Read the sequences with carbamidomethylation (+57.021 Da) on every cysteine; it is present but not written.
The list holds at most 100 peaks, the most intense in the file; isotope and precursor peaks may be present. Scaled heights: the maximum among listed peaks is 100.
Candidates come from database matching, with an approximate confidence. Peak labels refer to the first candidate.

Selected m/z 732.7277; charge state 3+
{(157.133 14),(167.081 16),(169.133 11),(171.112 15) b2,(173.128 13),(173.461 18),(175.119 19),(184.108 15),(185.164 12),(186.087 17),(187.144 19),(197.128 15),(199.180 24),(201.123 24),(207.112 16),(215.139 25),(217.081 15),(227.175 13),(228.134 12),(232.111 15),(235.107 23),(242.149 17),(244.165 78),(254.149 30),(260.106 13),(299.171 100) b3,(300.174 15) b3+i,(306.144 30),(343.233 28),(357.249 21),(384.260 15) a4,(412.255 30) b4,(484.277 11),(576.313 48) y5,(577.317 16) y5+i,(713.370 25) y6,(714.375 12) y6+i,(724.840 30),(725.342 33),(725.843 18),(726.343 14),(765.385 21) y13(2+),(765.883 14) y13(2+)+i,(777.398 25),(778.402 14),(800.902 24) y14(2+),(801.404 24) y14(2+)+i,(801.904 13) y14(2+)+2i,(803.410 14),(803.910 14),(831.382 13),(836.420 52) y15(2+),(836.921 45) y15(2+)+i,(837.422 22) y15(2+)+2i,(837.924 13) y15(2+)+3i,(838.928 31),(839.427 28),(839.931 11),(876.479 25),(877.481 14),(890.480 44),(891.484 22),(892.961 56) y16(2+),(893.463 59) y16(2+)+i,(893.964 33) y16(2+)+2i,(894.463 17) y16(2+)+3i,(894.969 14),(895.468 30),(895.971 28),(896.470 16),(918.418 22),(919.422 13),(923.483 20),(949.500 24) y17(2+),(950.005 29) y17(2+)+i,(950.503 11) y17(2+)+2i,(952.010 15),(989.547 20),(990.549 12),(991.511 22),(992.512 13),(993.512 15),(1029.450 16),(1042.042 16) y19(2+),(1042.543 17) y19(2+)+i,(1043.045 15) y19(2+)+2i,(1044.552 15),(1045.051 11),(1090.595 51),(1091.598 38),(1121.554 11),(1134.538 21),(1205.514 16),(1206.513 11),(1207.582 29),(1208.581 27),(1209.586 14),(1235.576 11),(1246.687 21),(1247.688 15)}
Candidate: IGQILAATSEEELKHPFQGK
Certainty: 99%
Also possible: none found
Modified residues: none | Intensity explained: 35% | Cleavages seen: 9 of 19 | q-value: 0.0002 | Observed mass: 2195.161 Da | Order not fixed by the main ion series: T8-K14, P16-K20

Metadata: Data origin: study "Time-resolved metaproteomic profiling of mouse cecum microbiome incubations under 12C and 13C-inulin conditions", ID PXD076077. Enzymatic digestion was performed using trypsin. MS/MS on Orbitrap Fusion, fragmentation by HCD.